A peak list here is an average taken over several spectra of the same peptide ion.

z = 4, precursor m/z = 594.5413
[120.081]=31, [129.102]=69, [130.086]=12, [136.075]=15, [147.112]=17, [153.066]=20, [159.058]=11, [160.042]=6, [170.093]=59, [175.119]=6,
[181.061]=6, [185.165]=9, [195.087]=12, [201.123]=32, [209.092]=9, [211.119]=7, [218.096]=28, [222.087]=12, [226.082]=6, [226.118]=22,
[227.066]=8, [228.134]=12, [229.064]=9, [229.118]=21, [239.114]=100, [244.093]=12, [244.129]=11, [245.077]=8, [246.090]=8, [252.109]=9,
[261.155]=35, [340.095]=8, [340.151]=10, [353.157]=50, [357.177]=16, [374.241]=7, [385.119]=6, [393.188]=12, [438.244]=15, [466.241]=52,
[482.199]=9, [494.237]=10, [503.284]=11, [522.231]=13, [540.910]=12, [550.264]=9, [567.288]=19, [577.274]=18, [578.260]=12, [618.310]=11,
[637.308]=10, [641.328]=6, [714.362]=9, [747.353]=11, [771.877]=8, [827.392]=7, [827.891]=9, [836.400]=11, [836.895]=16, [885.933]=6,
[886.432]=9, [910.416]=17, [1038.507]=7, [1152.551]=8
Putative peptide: SM[Oxidation]QDLVEDFKKKYEDEINK (high)
Bonds covered: 9 of 18
Order not shown by the fragments: S1-M2, Q3-K11
Peak annotations:
* 120.081 = imm(F)
* 129.102 = y1-H2O
* 130.086 = y1-NH3
* 136.075 = imm(Y)
* 147.112 = y1
* 244.129 = y2-NH3
* 261.155 = y2
* 374.241 = y3
* 503.284 = y4
* 618.310 = y5
* 714.362 = y17+++
* 747.353 = y6
* 910.416 = y7
* 1038.507 = y8

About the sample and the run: Species of origin: Homo sapiens. The fragmentation method was HCD.